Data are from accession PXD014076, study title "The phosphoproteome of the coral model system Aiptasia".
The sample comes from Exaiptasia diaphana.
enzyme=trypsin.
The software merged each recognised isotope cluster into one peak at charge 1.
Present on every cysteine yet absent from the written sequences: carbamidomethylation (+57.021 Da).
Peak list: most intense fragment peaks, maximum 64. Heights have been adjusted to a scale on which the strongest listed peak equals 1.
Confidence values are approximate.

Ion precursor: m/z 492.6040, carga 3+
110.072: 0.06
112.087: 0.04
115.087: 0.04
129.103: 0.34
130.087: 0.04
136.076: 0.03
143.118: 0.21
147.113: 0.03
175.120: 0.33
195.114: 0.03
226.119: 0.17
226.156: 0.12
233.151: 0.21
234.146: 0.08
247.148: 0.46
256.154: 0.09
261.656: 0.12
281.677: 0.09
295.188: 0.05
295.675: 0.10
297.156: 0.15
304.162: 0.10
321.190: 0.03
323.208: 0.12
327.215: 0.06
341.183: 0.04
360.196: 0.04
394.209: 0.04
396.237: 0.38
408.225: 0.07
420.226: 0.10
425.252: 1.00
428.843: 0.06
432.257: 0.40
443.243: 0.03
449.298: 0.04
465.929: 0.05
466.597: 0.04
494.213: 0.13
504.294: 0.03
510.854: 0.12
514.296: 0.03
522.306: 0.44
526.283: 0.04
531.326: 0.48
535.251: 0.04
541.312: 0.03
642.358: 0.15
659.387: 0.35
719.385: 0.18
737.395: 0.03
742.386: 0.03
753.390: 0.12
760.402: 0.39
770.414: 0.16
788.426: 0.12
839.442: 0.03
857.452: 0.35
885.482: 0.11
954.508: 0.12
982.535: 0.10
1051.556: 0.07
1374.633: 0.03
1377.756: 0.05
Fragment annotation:
147.11  y1 +K
234.15  y2 +S
420.23  y3 +W
535.25  y4 +D
760.40  y6 +PK
857.45  y7 +P
954.51  y8 +P
1051.56  y9 +P
526.28  y9(2+)
226.16  b2 +KP
425.25  b4 +QA
522.31  b5 +P
261.66  b5(2+)
129.10  y1-H2O
130.09  y1-NH3
742.39  y6-H2O
839.44  y7-H2O
408.23  b4-NH3
504.29  b5-H2O
297.16  PQA internal
323.21  PPK internal
341.18  PKD internal
394.21  PQAP internal
Top candidate: KPQAPPPPKDWSK
ID confidence: 99%
PTMs: none
Elemental formula: C69H106N18O18
Bond coverage: 9 of 12
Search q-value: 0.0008
From protein: Thioredoxin domain-containing protein (A0A913YAP3)
Species: Exaiptasia diaphana